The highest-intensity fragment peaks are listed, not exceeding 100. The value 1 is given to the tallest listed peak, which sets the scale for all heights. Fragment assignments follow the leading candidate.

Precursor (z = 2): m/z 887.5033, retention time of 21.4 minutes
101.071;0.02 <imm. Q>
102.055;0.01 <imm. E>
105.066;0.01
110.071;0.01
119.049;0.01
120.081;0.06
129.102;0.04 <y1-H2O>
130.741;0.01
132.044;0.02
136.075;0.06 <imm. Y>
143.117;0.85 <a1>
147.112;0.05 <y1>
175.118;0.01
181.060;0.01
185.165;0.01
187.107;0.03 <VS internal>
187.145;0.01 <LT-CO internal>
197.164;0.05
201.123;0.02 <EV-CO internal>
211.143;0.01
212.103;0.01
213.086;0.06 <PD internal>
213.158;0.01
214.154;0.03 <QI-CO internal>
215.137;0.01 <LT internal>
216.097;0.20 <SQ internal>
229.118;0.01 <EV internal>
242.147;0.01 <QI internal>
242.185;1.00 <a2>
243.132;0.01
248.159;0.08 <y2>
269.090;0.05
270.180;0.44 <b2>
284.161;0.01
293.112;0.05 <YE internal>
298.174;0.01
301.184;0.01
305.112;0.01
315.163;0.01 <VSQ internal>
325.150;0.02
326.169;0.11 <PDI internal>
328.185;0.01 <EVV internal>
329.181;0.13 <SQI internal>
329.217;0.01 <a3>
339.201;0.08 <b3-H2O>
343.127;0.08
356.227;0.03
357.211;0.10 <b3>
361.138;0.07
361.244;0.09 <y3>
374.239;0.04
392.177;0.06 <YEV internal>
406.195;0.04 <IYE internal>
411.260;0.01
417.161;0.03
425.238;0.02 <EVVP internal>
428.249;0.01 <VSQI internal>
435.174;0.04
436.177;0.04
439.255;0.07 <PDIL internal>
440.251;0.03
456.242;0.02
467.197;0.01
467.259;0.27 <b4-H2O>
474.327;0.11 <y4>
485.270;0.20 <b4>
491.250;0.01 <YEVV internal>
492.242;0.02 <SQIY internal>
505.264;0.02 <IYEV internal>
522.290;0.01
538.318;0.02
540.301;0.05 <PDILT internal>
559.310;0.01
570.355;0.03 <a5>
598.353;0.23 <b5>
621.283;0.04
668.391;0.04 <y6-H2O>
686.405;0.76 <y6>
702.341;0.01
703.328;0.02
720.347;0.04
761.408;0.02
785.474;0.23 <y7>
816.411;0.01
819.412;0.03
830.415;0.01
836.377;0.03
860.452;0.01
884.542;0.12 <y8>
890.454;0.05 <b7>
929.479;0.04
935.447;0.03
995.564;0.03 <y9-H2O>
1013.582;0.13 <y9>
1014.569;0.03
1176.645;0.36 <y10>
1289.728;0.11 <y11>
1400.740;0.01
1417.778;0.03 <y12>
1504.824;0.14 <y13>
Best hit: [+57.0215]-LVSQIYEVVPDILTK
ID confidence: 0.75
Alternative assignments: none
Neutral mass: 1772.992 Da

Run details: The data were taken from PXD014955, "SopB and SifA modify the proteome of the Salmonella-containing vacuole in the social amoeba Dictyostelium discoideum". The study covers Dictyostelium discoideum and Salmonella enterica subsp. enterica serovar Typhimurium str. 14028S. Experimental condition: fraction: gel slice 6. Enzyme: trypsin. Fragment spectra were generated by HCD and measured on Q Exactive.